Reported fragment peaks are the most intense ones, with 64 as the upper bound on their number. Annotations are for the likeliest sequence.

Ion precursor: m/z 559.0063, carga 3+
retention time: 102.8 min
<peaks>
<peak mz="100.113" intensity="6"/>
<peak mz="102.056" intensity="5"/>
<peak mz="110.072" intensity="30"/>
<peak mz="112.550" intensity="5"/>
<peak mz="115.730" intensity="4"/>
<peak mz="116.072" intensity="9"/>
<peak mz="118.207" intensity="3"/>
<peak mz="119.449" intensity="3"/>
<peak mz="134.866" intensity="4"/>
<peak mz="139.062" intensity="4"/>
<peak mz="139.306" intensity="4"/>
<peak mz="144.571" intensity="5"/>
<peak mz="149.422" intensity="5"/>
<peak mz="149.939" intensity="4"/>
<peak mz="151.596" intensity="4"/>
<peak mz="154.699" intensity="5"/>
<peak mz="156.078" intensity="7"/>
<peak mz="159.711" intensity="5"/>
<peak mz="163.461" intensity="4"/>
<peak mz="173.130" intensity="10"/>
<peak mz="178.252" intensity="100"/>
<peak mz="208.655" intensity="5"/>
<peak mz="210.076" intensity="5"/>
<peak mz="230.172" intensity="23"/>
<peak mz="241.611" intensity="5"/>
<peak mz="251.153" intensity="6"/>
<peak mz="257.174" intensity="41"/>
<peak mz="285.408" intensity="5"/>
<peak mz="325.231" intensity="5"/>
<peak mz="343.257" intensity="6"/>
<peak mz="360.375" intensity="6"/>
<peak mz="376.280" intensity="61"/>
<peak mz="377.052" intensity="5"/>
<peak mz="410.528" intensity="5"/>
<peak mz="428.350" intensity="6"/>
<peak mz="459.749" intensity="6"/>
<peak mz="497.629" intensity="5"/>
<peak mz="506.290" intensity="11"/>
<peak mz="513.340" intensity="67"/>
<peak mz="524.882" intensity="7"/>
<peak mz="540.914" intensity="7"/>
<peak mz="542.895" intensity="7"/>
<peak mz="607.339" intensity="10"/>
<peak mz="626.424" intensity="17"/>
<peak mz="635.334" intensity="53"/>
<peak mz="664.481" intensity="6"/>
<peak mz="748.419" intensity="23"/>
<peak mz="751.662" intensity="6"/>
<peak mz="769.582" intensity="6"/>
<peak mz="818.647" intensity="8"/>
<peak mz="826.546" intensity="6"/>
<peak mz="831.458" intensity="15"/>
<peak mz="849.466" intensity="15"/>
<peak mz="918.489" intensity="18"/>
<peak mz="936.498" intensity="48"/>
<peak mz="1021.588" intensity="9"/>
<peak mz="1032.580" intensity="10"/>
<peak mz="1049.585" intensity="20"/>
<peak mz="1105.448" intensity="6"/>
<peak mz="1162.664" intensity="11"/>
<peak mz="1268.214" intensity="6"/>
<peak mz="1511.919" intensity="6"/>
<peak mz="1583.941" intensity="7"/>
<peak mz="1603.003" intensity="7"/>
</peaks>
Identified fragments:
y1	376.280
y2	513.340
y2²⁺	257.174
y3	626.424
y5	826.546
b1	343.257
b2	506.290
b3	635.334
b4	748.419
b5	849.466
b6	936.498
b7	1049.585
b8	1162.664
b5-H2O	831.458
b6-H2O	918.489
a3	607.339
a7	1021.588
internal LH	251.153
immonium E	102.056
immonium H	110.072
cleaved tag	230.172
Rank 1: (tmt)-LM(diox)EITSLLHK(tmt)
Estimated confidence: 0.90
Mods: a TMT 6/10/11-plex tag on the N-terminus, dioxidation on M2 and a TMT 6/10/11-plex tag on K10; Elemental formula: C69[13C]8H133N15[15N]2O21S; Monoisotopic mass: 1673.9792 Da; Precursor mass error: +10.7 ppm; Share of listed intensity explained: 59%; Cleavages seen: 9 of 9; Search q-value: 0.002; Protein match: PRC-barrel domain-containing protein (Dhaf_3061, B8G023); Position in protein: 258-267; Species: Desulfitobacterium hafniense; Residues the ladder does not order: none

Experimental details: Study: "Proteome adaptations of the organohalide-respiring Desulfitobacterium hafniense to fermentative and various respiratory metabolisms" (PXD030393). The specimen is from Desulfitobacterium hafniense DCB-2. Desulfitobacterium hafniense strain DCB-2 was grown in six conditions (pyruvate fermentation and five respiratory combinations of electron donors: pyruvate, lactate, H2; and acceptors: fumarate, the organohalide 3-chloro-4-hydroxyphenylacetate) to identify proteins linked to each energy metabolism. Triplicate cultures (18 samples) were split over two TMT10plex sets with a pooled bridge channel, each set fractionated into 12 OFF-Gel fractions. Sample conditions: strain: DCB-2; material: cells; extract: OFF-Gel peptide fraction; fraction: 10. Digestion enzyme: trypsin. Fragmentation was carried out by HCD, with Orbitrap Fusion Lumos as the instrument.